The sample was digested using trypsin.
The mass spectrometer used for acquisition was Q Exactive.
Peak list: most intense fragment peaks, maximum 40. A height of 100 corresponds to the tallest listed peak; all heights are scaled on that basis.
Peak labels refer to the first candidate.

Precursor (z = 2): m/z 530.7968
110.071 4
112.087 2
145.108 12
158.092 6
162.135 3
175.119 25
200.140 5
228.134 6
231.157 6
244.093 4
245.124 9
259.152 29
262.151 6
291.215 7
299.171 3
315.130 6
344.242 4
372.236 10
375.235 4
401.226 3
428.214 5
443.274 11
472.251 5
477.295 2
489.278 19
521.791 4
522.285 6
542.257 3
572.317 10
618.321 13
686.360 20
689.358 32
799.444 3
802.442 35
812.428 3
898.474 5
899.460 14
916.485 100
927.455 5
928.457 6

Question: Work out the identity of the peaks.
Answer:
- 175.119: y1
- 262.151: y2
- 375.235: y3
- 489.278: y4
- 618.321: y5
- 689.358: y6
- 802.442: y7
- 259.152: b1
- 372.236: b2
- 443.274: b3
- 572.317: b4
- 686.360: b5
- 799.444: b6
- 158.092: y1-NH3
- 245.124: y2-NH3
- 472.251: y4-NH3
- 231.157: a1
- 344.242: a2
- 521.791: precursor-H2O^2
- 522.285: precursor-NH3^2
- 200.140: int(NI-CO)
- 228.134: int(NI)
- 244.093: int(EN)
- 315.130: int(AEN)
- 428.214: int(LAEN)
- 112.087: immonium R-NH3
- 145.108: tag ion

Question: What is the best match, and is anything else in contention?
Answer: (itraq4)-NLAENISR [99%]

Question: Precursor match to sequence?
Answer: Theoretical m/z 530.7970; mass error -0.4 ppm.